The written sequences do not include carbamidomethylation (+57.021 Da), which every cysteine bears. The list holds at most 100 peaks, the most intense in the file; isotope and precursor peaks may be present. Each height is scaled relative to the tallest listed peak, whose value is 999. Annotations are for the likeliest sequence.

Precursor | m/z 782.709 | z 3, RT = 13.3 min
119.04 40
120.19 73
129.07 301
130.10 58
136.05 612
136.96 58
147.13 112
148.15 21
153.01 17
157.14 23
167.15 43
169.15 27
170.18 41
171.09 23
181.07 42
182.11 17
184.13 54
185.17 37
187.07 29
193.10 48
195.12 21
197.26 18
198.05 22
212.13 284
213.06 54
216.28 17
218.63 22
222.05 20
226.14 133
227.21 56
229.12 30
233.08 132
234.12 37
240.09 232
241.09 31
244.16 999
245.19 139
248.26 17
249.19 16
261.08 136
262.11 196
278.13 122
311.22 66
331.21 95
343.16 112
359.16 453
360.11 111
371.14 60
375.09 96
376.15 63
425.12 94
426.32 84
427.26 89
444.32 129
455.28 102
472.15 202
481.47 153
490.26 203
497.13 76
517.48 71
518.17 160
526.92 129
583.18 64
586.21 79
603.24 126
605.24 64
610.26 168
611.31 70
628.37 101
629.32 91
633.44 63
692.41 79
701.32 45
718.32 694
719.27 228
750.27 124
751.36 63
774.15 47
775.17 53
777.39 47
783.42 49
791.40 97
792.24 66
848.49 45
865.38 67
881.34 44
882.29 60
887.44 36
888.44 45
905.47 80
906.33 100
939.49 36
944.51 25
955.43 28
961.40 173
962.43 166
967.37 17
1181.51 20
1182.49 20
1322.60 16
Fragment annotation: 147.13 y1 +K; 244.16 y2 +P; 359.16 y3 +D; 490.26 y4 +M; 603.24 y5 +I; 750.27 y6 +F; 961.40 y8 +PN; 481.47 y8++; 1181.51 y10 +GY; 444.32 b4; 628.37 b6 +AI; 791.40 b7 +Y; 905.47 b8 +N; 526.92 b9++ +M[Oxidation]; 129.07 y1-H2O; 226.14 y2-H2O; 472.15 y4-H2O; 944.51 y8-NH3; 240.09 b2-H2O; 311.22 b3-H2O; 427.26 b4-NH3; 497.13 b5-H2O; 610.26 b6-H2O; 887.44 b8-H2O; 888.44 b8-NH3; 120.19 imm F; 136.05 imm Y; 360.11 y3 M+1; 751.36 y6 M+1
Best hit: EKADAIYNM[Oxidation]IGYPNFIMDPK (99%)
Formula: C106H160N24O32S2; Explained intensity: 50%; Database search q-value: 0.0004; Neutral mass: 2345.105 Da

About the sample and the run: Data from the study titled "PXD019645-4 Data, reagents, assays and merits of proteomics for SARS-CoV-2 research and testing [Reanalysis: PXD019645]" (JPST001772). Protease for the digest: trypsin. The instrument was Orbitrap Fusion Lumos. Fragment tolerance: 0.5 m/z.